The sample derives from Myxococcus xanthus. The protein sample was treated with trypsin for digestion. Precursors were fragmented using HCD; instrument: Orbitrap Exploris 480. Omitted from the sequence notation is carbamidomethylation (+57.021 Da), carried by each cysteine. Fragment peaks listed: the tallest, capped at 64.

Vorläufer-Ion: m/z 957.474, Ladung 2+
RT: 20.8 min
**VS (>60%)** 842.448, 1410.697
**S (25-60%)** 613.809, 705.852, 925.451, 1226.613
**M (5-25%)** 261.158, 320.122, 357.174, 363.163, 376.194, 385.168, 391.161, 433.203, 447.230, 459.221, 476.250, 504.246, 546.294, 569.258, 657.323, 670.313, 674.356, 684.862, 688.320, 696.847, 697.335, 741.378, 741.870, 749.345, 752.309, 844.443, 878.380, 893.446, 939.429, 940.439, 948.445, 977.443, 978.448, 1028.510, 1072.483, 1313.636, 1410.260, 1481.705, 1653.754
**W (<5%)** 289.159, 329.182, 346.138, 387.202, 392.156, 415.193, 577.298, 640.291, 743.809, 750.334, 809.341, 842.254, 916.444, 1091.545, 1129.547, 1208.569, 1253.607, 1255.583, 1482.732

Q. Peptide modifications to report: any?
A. No, there is none to report.

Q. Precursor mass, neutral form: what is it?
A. Multiplying (m/z − 1.00728) by 2 gives a neutral mass of 1912.933 Da.

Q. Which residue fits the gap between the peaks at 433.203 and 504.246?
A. That is a gap of 71.043, so it matches alanine (A) (residue mass 71.037).

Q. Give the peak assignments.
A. 261.158 [b2], 289.159 [y2], 320.122 [FGD internal], 357.174 [SPTA internal], 376.194 [y3], 385.168 [PTAD internal], 391.161 [FGDA internal], 415.193 [b4-H2O], 433.203 [b4], 447.230 [y4], 476.250 [a5], 504.246 [b5], 546.294 [y5], 569.258 [PSPTAD internal], 613.809 [y12²⁺], 657.323 [y13²⁺], 670.313 [b7-H2O], 674.356 [y6], 688.320 [b7], 696.847 [y14-H2O²⁺], 697.335 [y14-NH3²⁺], 705.852 [y14²⁺], 741.378 [y15²⁺], 842.448 [y8], 940.439 [y9-NH3], 1028.510 [y10], 1072.483 [b11], 1129.547 [y11], 1226.613 [y12], 1313.636 [y13], 1410.697 [y14], 1481.705 [y15], 1653.754 [y17]

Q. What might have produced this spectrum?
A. {"LFGDAPSPTADPAQVASNR": "99%"}